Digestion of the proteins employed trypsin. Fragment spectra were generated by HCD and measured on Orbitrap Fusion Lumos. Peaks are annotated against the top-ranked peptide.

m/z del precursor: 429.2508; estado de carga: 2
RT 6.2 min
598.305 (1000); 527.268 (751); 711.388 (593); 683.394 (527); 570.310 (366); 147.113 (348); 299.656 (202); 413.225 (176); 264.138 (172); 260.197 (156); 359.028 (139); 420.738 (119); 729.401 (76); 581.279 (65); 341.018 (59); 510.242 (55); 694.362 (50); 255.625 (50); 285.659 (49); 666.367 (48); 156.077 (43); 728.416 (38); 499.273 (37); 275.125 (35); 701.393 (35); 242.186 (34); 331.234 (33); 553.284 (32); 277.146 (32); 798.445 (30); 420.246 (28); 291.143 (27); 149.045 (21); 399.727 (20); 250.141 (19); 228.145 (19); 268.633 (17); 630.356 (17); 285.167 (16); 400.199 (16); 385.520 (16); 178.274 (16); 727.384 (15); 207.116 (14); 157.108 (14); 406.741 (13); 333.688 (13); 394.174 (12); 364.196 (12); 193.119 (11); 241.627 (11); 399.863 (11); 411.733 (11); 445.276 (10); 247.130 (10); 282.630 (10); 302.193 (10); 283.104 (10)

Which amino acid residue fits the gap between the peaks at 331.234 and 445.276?
Here the gap is 114.042, a match for asparagine (N) with its residue mass of 114.043.

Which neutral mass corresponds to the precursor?
It is 856.487 Da, since (m/z − 1.00728) × 2 gives that value.

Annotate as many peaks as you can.
- y1, 147.113
- y2, 260.197
- y3, 331.234
- y4, 445.276
- y6, 630.356
- y7, 701.393
- b2, 228.145
- b3, 285.167
- b4, 413.225
- b4^2+, 207.116
- b5, 527.268
- b5^2+, 264.138
- b6, 598.305
- b6^2+, 299.656
- b7, 711.388
- y2-H2O, 242.186
- b5-NH3, 510.242
- b5-NH3^2+, 255.625
- b6-NH3, 581.279
- b6-NH3^2+, 291.143
- b7-NH3, 694.362
- a5, 499.273
- a6, 570.310
- a7, 683.394
- precursor-H2O^2+, 420.246
- precursor-NH3^2+, 420.738

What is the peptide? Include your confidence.
  RAGQNALK, probability 99%

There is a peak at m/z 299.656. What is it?
m/z 299.656 is assigned as b6^2+, that is, the first 6 residues (RAGQNA), charge 2+.

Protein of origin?
Guanine nucleotide exchange protein SMCR8 (SMCR8, Q8TEV9, Homo sapiens), residues 705 to 712 (other genes whose proteins hold it: 1).

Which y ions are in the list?
y1, y2, y3, y4, y6 and y7.